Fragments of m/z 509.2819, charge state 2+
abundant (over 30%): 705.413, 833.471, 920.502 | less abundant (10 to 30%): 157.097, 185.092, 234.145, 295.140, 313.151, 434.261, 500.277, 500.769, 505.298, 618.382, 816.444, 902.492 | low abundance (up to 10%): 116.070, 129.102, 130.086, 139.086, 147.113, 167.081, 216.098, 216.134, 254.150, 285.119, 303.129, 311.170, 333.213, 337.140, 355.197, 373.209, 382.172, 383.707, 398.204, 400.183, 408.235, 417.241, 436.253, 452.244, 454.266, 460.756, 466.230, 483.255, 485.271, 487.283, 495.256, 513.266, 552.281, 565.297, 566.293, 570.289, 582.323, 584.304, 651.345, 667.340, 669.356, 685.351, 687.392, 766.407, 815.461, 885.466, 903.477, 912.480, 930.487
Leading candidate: PSQSIATVSK (99%)
Mods: none
Molecular formula: C43H76N12O16
Mass error: -1.0 ppm
Intensity explained: 91%
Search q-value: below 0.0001
Measured neutral mass: 1016.549 Da
Peptide ends: one end was not made by the enzyme
Fragment ions:
  147.113 y1
  234.145 y2
  333.213 y3
  434.261 y4
  505.298 y5
  618.382 y6
  705.413 y7
  833.471 y8
  417.241 y8++
  920.502 y9
  460.756 y9++
  185.092 b2
  313.151 b3
  400.183 b4
  513.266 b5
  584.304 b6
  685.351 b7
  129.102 y1-H2O
  130.086 y1-NH3
  216.134 y2-H2O
  487.283 y5-H2O
  815.461 y8-H2O
  816.444 y8-NH3
  408.235 y8-H2O++
  902.492 y9-H2O
  903.477 y9-NH3
  452.244 y9-NH3++
  167.081 b2-H2O
  295.140 b3-H2O
  382.172 b4-H2O
  495.256 b5-H2O
  566.293 b6-H2O
  667.340 b7-H2O
  766.407 b8-H2O
  157.097 a2
  485.271 a5
  500.277 parent-H2O++
  500.769 parent-NH3++
  216.098 int(SQ)
  285.119 int(SQS-H2O)
  303.129 int(SQS)
  373.209 int(SIAT)

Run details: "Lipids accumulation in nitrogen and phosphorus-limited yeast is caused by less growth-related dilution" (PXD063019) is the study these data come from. The study covers Yarrowia lipolytica and Rhodotorula toruloides. Recorded for this sample: strain: IFO0880; material: cells; method: label-free data-dependent acquisition, Orbitrap Fusion Lumos. Cleaved with trypsin. Fragmented by HCD.